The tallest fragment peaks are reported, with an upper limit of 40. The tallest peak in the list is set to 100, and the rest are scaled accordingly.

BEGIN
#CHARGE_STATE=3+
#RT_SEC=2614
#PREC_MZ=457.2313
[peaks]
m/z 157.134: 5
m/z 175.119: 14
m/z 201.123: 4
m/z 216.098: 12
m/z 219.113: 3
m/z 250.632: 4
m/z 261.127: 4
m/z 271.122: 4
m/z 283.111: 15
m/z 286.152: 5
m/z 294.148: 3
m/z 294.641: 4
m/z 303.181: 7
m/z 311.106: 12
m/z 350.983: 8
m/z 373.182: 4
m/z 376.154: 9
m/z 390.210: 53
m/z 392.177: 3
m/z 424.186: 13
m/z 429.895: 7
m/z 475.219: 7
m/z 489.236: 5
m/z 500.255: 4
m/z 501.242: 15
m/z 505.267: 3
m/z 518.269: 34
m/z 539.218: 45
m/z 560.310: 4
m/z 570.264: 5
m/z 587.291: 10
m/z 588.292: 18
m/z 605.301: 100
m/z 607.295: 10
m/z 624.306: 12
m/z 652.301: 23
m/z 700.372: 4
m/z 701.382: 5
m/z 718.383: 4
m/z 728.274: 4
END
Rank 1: M[Oxidation]YLDLLSQSQR - high
Molecular formula: C58H96N16O20S
Precursor error: +1.0 ppm
Intensity explained: 82%
Bond coverage: 9 of 10
From protein: Regulator of G-protein signaling 8 (RGS8, P57771)
Protein positions: 167-177
Protein's organism: Homo sapiens
Interpreted peaks: 175.119: y1, 201.123: int(LS), 216.098: int(SQ), 250.632: y4-H2O++, 283.111: a2, 286.152: y2-NH3, 294.148: y5-H2O++, 294.641: y5-NH3++, 303.181: y2, 311.106: b2, 373.182: y3-NH3, 390.210: y3, 424.186: b3, 475.219: b4-CH4SO, 500.255: y4-H2O, 501.242: y4-NH3, 505.267: int(YLDL), 518.269: y4, 539.218: b4, 587.291: y5-H2O, 605.301: y5, 624.306: a5, 652.301: b5, 700.372: y6-H2O, 718.383: y6

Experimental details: Species sampled: Homo sapiens. Peptides were generated by digestion with trypsin. Peptides were fragmented with HCD.